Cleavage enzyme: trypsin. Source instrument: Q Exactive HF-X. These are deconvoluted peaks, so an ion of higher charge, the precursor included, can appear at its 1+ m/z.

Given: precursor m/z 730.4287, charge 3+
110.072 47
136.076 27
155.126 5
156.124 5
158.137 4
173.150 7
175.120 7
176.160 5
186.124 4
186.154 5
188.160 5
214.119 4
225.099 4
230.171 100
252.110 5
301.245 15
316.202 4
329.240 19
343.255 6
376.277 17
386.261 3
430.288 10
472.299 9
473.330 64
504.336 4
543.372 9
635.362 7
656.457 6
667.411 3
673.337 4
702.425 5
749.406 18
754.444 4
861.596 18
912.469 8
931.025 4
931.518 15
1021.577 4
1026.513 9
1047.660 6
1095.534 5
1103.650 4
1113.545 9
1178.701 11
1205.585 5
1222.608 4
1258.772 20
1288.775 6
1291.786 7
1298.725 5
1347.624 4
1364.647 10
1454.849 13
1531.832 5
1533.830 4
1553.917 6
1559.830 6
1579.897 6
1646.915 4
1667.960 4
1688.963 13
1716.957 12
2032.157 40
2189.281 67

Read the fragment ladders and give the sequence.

At charge 3+, a precursor m/z of 730.4287 gives a neutral mass of 2188.264 Da.

In the y series, reading runs from the C-terminus and begins at water plus a proton (19.018):
y1 376.277: +357.259 = K(+229.16)
y2 473.330: +97.053 = P
y4 667.411: +194.081 = a gap, perhaps G + H
y5 754.444: +87.033 = S
y7 1258.772: +504.328 = a gap, perhaps F + K(+229.16)
y9 1533.830: +275.058 = a gap, perhaps C(+57.02) + D
y10 1646.915: +113.085 = L/I
Final y -> MH+: 542.36 = an open gap

b-ion ladder, read starting at the N-terminus, from a single proton (1.007):
b1 329.240: +328.233 = V with the terminal +229.16
b2 430.288: +101.048 = T
b3 543.372: +113.084 = L/I
b4 656.457: +113.085 = L/I
b6 931.518: +275.061 = a gap, perhaps C(+57.02) + D
b7 1288.775: +357.257 = K(+229.16)
b 1579.897: +291.122 = a gap, perhaps Q + Y
b 1716.957: +137.060 = H
Beyond the last b ion, up to the whole peptide (MH+, less water): 454.30 = a gap, perhaps K(+229.16) + P

b 1288.775 plus y 754.444 differs from the neutral mass plus two protons by 147.06 = F
b 1579.897 plus y 667.411 differs from the neutral mass plus two protons by 57.03 = G

So far the sequence reads [TMT6plex]-VTLL[gap 275.061]K[TMT6plex]FSGHPK[TMT6plex], with masses in place of the unread parts. Any L could be I.

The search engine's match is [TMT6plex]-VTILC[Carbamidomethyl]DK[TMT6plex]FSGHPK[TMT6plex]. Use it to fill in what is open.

Gap 275.061 -> C[Carbamidomethyl]D (275.058)
The peptide's calculated mass is 2188.265 Da.

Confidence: 0.99
Assignments:
376.277: y1
473.330: y2
667.411: y4
754.444: y5
1258.772: y7
1533.830: y9
1646.915: y10
931.025: y12(2+)
329.240: b1
430.288: b2
543.372: b3
656.457: b4
931.518: b6
1288.775: b7
1579.897: b10
1716.957: b11
301.245: a1
1688.963: a11
2189.281: precursor
110.072: immonium H
230.171: tag ion